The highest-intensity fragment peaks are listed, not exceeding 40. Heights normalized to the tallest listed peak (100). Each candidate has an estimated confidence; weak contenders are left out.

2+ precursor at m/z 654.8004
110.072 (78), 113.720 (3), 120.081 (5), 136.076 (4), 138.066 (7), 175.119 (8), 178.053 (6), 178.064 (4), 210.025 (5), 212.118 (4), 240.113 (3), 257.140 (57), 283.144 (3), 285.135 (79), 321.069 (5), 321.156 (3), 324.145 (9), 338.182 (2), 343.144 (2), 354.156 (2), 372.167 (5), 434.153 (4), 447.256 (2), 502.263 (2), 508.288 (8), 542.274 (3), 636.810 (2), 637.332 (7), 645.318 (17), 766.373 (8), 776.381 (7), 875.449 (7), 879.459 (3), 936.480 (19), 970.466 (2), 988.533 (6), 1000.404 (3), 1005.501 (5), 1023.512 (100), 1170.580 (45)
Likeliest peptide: C[Carbamidomethyl]C[Carbamidomethyl]LVTEEIER (fairly confident)
Formula: C52H89N15O20S2
Monoisotopic mass: 1307.5850 Da
Mass error: +1.0 ppm
Intensity explained: 7%
Bonds covered: 4 of 9
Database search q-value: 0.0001
From protein: TBC1 domain family member 8 (TBC1D8, O95759)
Taxon: Homo sapiens
Neutral mass: 1307.586 Da
Residues the ladder does not order: T5-E9
Annotation: y(1) (175.12) | b(2) (321.07) | b(3) (434.15) | y(6) (776.38) | y(7) (875.45) | y(8) (988.53)

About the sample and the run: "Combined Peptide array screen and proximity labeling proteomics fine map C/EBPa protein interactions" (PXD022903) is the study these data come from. The biological source of the sample is Homo sapiens. Recorded for this sample: strain: NB4; material: cells; genotype: BirA* ligase only (control); extract: neutravidin pulldown of biotinylated proteins; method: BioID, label-free DDA, Q Exactive HF-X. Protease used: trypsin. Precursors were fragmented using HCD.